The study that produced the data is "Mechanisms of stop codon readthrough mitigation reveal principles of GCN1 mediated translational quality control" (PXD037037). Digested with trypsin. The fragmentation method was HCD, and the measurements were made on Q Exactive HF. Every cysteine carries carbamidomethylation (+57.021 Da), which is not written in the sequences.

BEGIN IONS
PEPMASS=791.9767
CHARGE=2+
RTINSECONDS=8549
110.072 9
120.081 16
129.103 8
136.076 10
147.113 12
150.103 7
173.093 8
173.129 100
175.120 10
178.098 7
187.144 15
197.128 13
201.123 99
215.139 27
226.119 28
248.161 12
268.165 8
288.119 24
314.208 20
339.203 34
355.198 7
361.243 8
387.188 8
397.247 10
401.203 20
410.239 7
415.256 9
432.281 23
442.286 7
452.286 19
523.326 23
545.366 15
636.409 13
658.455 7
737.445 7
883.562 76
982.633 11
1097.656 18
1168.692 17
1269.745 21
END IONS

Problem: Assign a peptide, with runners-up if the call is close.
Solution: SILTADVPQIIALTK
Probability: 99%

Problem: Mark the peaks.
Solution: 129.103 is y1-H2O, 147.113 is y1, 173.093 is int. TA, 173.129 is a2, 187.144 is int. LT-CO, 197.128 is int. VP, 201.123 is b2, 215.139 is int. LT, 226.119 is int. PQ, 248.161 is y2, 288.119 is int. TAD, 314.208 is b3, 339.203 is int. PQI, 361.243 is y3, 387.188 is int. TADV, 397.247 is b4-H2O, 401.203 is int. LTAD, 415.256 is b4, 432.281 is y4, 442.286 is y8++, 452.286 is int. PQII, 523.326 is int. PQIIA, 545.366 is y5, 636.409 is int. PQIIAL, 658.455 is y6, 883.562 is y8, 982.633 is y9, 1097.656 is y10, 1168.692 is y11, 1269.745 is y12

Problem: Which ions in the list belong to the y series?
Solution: y1, y2, y3, y4, y5, y6, y8, y9, y10, y11 and y12.

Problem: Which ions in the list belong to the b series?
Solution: b2, b3 and b4.

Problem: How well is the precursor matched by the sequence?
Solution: Computed m/z 791.9744, giving +3.0 ppm error.

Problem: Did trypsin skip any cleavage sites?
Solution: No, none.